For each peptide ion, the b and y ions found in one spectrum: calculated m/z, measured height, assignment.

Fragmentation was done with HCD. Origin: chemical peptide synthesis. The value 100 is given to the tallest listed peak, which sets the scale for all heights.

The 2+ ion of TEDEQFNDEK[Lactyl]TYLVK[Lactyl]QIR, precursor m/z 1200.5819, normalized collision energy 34
175.119[100] [y(1)]  231.098[44] [b(2)]  288.203[22] [y(2)]  346.124[33] [b(3)]  416.262[57] [y(3)]
603.226[15] [b(5)]  616.378[93] [y(4)]  715.446[45] [y(5)]  828.530[21] [y(6)]  991.594[25] [y(7)]
1092.641[58] [y(8)]  1292.757[26] [y(9)]  1536.827[28] [y(11)]  1650.870[27] [y(12)]

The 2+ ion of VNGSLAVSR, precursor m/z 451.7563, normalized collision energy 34
175.119[22] [y(1)]  214.119[18] [b(2)]  262.151[17] [y(2)]  271.140[6] [b(3)]  358.172[1] [b(4)]
361.219[23] [y(3)]  432.257[65] [y(4)]  545.341[48] [y(5)]  632.373[21] [y(6)]  689.394[100] [y(7)]
803.437[65] [y(8)]

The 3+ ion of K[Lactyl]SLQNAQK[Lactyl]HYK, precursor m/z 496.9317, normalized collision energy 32
147.113[85] [y(1)]  201.123[49] [b(3)^2]  265.153[14] [b(4)^2]  288.155[72] [b(2)]  310.176[96] [y(2)]
322.174[12] [b(5)^2]  324.179[6] [y(4)^2]  357.693[10] [b(6)^2]  388.208[19] [y(5)^2]  401.239[51] [b(3)]
421.722[2] [b(7)^2]  423.727[34] [y(6)^2]  447.235[77] [y(3)]  480.749[25] [y(7)^2]  521.780[2] [b(8)^2]
529.298[61] [b(4)]  544.778[41] [y(8)^2]  601.320[80] [y(9)^2]  643.341[61] [b(5)]  644.836[92] [y(10)^2]
647.351[100] [y(4)]  671.841[3] [b(10)^2]  714.378[6] [b(6)]  775.410[67] [y(5)]  842.437[8] [b(7)]
846.447[55] [y(6)]  960.490[74] [y(7)]  1042.553[1] [b(8)]  1088.548[20] [y(8)]  1179.612[3] [b(9)]
1201.632[2] [y(9)]

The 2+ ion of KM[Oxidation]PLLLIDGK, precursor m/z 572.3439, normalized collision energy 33
147.113[10] [y(1)]  204.134[37] [y(2)]  276.138[20] [b(2)]  319.161[23] [y(3)]  432.245[16] [y(4)]
434.779[7] [y(8)^2]  486.274[3] [b(4)]  508.296[4] [y(9)^2]  545.329[18] [y(5)]  599.359[4] [b(5)]
658.413[17] [y(6)]  712.443[6] [b(6)]  771.497[6] [y(7)]  825.527[2] [b(7)]  868.550[100] [y(8)]
940.554[4] [b(8)]  1015.586[6] [y(9)]

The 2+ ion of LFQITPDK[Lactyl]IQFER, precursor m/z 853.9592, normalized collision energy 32
175.119[5] [y(1)]  261.160[22] [b(2)]  389.218[57] [b(3)]  451.230[1] [y(3)]  502.302[7] [b(4)]
508.277[1] [b(8)^2]  552.788[10] [y(8)^2]  579.289[3] [y(4)]  603.312[2] [y(9)^2]  603.350[4] [b(5)]
692.373[5] [y(5)]  797.417[2] [y(12)^2]  892.489[12] [y(6)]  1007.516[5] [y(7)]  1015.546[1] [b(8)]
1104.568[100] [y(8)]  1205.616[34] [y(9)]  1318.700[11] [y(10)]  1446.759[5] [y(11)]

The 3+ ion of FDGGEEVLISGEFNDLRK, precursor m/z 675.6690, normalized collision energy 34
147.113[21] [y(1)]  263.103[26] [b(2)]  303.214[4] [y(2)]  320.124[6] [b(3)]  377.146[4] [b(4)]
396.722[7] [y(6)^2]  416.298[27] [y(3)]  489.754[5] [y(8)^2]  506.188[4] [b(5)]  533.270[7] [y(9)^2]
635.231[6] [b(6)]  645.368[14] [y(5)]  646.354[13] [y(11)^2]  695.888[5] [y(12)^2]  734.299[9] [b(7)]
760.409[5] [y(13)^2]  792.436[18] [y(6)]  847.383[7] [b(8)]  881.952[6] [y(16)^2]  921.479[8] [y(7)]
978.500[46] [y(8)]  1065.532[100] [y(9)]  1178.616[50] [y(10)]  1291.700[28] [y(11)]  1390.769[5] [y(12)]

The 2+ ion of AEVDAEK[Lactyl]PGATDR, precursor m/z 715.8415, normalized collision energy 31
175.119[52] [y(1)]  201.087[60] [b(2)]  290.146[4] [y(2)]  300.155[9] [b(3)]  308.656[1] [y(6)^2]
391.194[5] [y(3)]  408.193[1] [b(7)^2]  408.714[2] [y(7)^2]  415.182[10] [b(4)]  485.230[8] [b(9)^2]
519.252[4] [y(5)]  571.272[1] [b(11)^2]  615.262[3] [b(6)]  616.305[100] [y(6)]  815.378[2] [b(7)]
816.421[23] [y(7)]  945.464[14] [y(8)]  1016.501[15] [y(9)]  1040.490[1] [b(10)]  1131.528[26] [y(10)]
1230.596[7] [y(11)]

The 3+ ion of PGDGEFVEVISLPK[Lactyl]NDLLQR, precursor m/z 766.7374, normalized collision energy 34
155.081[1] [b(2)]  175.119[10] [y(1)]  270.108[3] [b(3)]  303.178[5] [y(2)]  327.130[1] [b(4)]
416.262[4] [y(3)]  456.173[12] [b(5)]  479.769[1] [y(7)^2]  528.296[40] [y(8)^2]  529.346[11] [y(4)]
584.838[2] [y(9)^2]  603.241[12] [b(6)]  644.373[4] [y(5)]  702.309[14] [b(7)]  758.416[18] [y(6)]
831.352[37] [b(8)]  930.420[24] [b(9)]  958.532[12] [y(7)]  1043.504[4] [b(10)]  1055.584[100] [y(8)]
1130.536[3] [b(11)]  1168.668[5] [y(9)]  1255.700[17] [y(10)]  1368.785[2] [y(11)]

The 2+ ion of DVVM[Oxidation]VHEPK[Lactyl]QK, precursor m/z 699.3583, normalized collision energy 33
147.113[20] [y(1)]  215.103[49] [b(2)]  275.171[10] [y(2)]  314.171[31] [b(3)]  419.725[16] [y(6)^2]
461.206[28] [b(4)]  462.218[4] [b(8)^2]  469.259[5] [y(7)^2]  475.287[7] [y(3)]  542.776[16] [y(8)^2]
560.275[4] [b(5)]  572.340[100] [y(4)]  592.311[28] [y(9)^2]  641.845[4] [y(10)^2]  697.334[8] [b(6)]
701.383[22] [y(5)]  826.376[17] [b(7)]  838.442[56] [y(6)]  923.429[2] [b(8)]  937.510[27] [y(7)]
1084.546[18] [y(8)]  1123.545[12] [b(9)]  1183.614[7] [y(9)]  1251.604[4] [b(10)]

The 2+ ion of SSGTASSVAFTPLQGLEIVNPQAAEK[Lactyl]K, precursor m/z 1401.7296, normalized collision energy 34
147.113[4] [y(1)]  333.140[4] [b(4)]  347.229[30] [y(2)]  404.178[12] [b(5)]  476.271[10] [y(3)]
491.210[5] [b(6)]  547.309[21] [y(4)]  618.346[27] [y(5)]  746.404[5] [y(6)]  843.457[100] [y(7)]
957.500[43] [y(8)]  1056.568[17] [y(9)]  1169.652[9] [y(10)]  1298.695[4] [y(11)]  1468.801[10] [y(13)]
1806.996[6] [y(16)]

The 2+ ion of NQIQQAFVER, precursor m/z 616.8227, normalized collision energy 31
175.119[100] [y(1)]  243.109[30] [b(2)]  304.162[6] [y(2)]  356.193[9] [b(3)]  403.230[4] [y(3)]
495.772[1] [y(8)^2]  550.298[2] [y(4)]  621.336[7] [y(5)]  749.394[16] [y(6)]  877.453[14] [y(7)]
990.537[24] [y(8)]  1058.526[1] [b(9)]